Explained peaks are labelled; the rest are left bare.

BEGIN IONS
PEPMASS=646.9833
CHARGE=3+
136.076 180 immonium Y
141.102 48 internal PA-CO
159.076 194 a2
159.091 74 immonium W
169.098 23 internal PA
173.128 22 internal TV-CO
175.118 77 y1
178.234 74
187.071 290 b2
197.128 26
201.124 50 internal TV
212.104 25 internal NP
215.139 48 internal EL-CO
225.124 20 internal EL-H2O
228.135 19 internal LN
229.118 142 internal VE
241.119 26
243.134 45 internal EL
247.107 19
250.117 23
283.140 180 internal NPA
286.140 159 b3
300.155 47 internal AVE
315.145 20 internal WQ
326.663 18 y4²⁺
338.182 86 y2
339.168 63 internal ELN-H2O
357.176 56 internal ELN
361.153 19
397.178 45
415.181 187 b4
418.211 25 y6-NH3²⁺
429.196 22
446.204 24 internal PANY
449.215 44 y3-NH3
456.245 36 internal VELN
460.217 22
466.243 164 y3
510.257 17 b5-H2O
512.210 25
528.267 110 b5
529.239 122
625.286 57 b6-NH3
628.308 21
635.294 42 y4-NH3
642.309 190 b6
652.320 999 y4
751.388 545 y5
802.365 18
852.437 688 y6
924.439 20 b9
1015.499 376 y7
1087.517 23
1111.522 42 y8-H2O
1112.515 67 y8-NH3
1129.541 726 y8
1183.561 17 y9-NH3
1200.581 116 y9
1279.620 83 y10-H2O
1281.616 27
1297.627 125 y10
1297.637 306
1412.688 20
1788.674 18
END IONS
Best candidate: DAVELNPANYTVWQYR (confidence 0.99)
Precursor error: +0.5 ppm
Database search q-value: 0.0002
Precursor neutral mass: 1937.928 Da
Residues whose order the peaks leave open: D1-A2

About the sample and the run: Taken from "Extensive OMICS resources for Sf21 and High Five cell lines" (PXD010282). Species listed for the study: Spodoptera frugiperda and Trichoplusia ni. Cell pellets lysed by sonication in RapiGest, reduced/alkylated, TCA precipitated, LysC/trypsin digested, HLB desalted, offline high-pH RP fractionation into 10 pooled fractions; nanoLC-MS/MS DDA HCD on Orbitrap Fusion Lumos. The sample: strain: High Five; material: cells; extract: tryptic peptides, high pH reversed-phase prefractionated; method: MaxQuant Andromeda peak list, HCD FTMS. Proteins were cut into peptides with trypsin. Note that fragments of known charge are reported as if singly charged.